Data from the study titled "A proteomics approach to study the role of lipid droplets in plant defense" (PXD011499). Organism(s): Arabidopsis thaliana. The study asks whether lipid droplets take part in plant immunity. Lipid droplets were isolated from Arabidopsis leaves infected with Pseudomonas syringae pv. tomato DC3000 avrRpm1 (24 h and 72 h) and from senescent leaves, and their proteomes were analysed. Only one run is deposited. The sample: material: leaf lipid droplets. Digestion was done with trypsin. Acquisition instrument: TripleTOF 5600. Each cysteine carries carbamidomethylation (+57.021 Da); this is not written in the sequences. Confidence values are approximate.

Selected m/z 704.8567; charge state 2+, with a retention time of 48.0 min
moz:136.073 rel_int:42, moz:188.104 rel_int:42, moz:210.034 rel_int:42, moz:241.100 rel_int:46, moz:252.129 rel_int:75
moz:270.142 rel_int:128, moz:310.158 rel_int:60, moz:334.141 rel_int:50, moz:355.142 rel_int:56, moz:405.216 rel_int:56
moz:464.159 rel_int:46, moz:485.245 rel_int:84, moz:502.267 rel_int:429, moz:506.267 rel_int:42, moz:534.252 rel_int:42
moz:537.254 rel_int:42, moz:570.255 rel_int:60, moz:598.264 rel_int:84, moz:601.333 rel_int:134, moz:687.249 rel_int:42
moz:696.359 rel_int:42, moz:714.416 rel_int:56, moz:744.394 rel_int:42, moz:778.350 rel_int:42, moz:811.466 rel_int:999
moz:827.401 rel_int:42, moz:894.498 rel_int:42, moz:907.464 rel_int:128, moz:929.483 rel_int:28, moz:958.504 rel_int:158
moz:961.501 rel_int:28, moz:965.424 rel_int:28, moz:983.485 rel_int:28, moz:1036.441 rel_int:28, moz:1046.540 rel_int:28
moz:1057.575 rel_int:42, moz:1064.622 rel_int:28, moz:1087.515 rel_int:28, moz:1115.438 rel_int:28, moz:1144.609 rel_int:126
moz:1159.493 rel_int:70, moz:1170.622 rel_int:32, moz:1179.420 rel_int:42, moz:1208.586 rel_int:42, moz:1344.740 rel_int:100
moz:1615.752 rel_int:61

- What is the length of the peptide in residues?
  Its length is 12 residues.

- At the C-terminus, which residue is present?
  Arginine (R).

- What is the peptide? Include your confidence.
  #1 VTSYM[+15.9949]PLVPTER [very strong]

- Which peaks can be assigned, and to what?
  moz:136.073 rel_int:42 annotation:imm(Y), moz:188.104 rel_int:42 annotation:n/a, moz:210.034 rel_int:42 annotation:n/a, moz:241.100 rel_int:46 annotation:n/a, moz:252.129 rel_int:75 annotation:n/a
moz:270.142 rel_int:128 annotation:b3-H2O, moz:310.158 rel_int:60 annotation:n/a, moz:334.141 rel_int:50 annotation:n/a, moz:355.142 rel_int:56 annotation:n/a, moz:405.216 rel_int:56 annotation:y3
moz:464.159 rel_int:46 annotation:n/a, moz:485.245 rel_int:84 annotation:y4-NH3, moz:502.267 rel_int:429 annotation:y4, moz:506.267 rel_int:42 annotation:n/a, moz:534.252 rel_int:42 annotation:n/a
moz:537.254 rel_int:42 annotation:n/a, moz:570.255 rel_int:60 annotation:n/a, moz:598.264 rel_int:84 annotation:b5, moz:601.333 rel_int:134 annotation:y5, moz:687.249 rel_int:42 annotation:n/a
moz:696.359 rel_int:42 annotation:precursor-NH3 2+, moz:714.416 rel_int:56 annotation:y6, moz:744.394 rel_int:42 annotation:b7-CH4SO, moz:778.350 rel_int:42 annotation:n/a, moz:811.466 rel_int:999 annotation:y7
moz:827.401 rel_int:42 annotation:n/a, moz:894.498 rel_int:42 annotation:n/a, moz:907.464 rel_int:128 annotation:b8, moz:929.483 rel_int:28 annotation:n/a, moz:958.504 rel_int:158 annotation:y8
moz:961.501 rel_int:28 annotation:n/a, moz:965.424 rel_int:28 annotation:n/a, moz:983.485 rel_int:28 annotation:n/a, moz:1036.441 rel_int:28 annotation:n/a, moz:1046.540 rel_int:28 annotation:n/a
moz:1057.575 rel_int:42 annotation:y9-CH4SO, moz:1064.622 rel_int:28 annotation:n/a, moz:1087.515 rel_int:28 annotation:n/a, moz:1115.438 rel_int:28 annotation:n/a, moz:1144.609 rel_int:126 annotation:y10-CH4SO
moz:1159.493 rel_int:70 annotation:n/a, moz:1170.622 rel_int:32 annotation:n/a, moz:1179.420 rel_int:42 annotation:n/a, moz:1208.586 rel_int:42 annotation:y10, moz:1344.740 rel_int:100 annotation:n/a
moz:1615.752 rel_int:61 annotation:n/a

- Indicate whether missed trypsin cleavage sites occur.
  Zero missed sites.

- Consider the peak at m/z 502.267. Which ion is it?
  Identity of m/z 502.267: y4 - the last 4 residues (PTER), charge 1+.

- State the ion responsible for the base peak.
  Identity of m/z 811.466: y7 - the last 7 residues (PLVPTER), charge 1+.

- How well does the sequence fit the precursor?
  Error -5.6 ppm vs. calculated m/z 704.8607.